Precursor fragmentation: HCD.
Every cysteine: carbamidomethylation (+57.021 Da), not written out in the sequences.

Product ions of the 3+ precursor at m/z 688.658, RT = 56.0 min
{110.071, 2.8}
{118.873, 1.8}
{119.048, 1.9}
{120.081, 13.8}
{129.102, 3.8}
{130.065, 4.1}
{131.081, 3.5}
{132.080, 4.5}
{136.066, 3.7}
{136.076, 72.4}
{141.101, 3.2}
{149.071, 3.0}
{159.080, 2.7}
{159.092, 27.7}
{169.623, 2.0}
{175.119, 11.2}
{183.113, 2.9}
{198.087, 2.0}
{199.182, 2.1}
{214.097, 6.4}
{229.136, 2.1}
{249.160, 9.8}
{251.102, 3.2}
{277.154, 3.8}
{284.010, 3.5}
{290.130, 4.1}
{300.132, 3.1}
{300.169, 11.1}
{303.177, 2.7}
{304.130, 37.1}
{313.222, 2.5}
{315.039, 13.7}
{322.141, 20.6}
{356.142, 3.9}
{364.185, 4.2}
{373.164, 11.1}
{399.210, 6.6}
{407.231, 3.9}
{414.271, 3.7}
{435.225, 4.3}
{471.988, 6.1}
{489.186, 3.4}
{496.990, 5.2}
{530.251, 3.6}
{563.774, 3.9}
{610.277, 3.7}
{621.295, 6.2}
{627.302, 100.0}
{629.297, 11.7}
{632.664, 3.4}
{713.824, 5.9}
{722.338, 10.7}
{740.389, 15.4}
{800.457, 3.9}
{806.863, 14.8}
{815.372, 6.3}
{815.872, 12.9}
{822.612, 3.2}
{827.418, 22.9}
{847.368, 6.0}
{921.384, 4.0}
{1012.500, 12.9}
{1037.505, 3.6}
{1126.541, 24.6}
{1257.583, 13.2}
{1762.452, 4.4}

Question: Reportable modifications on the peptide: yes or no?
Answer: No, nothing to report.

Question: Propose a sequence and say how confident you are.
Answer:
1) ASYLWWMNGQSLPMSHR [99%]

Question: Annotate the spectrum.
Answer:
mz,ion
110.071,imm(H)
131.081,a2
136.076,imm(Y)
159.092,imm(W)
175.119,y1
249.160,int YL-CO
251.102,int SY
277.154,int YL
300.132,int NGQ
300.169,int LW
304.130,b3-H2O
322.141,b3
356.142,int MSH
364.185,int SYL
373.164,int WW
399.210,y3
407.231,a4
435.225,b4
530.251,y4
563.774,y10²⁺
610.277,y5-NH3
627.302,y5
629.297,y11²⁺
713.824,y12-NH3²⁺
722.338,y12²⁺
740.389,y6
806.863,y13-NH3²⁺
815.372,y13²⁺
827.418,y7
1012.500,y9
1126.541,y10
1257.583,y11

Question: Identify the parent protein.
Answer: Pregnancy-specific beta-1-glycoprotein 8 (PSG8, Q9UQ74), residues 176 to 192.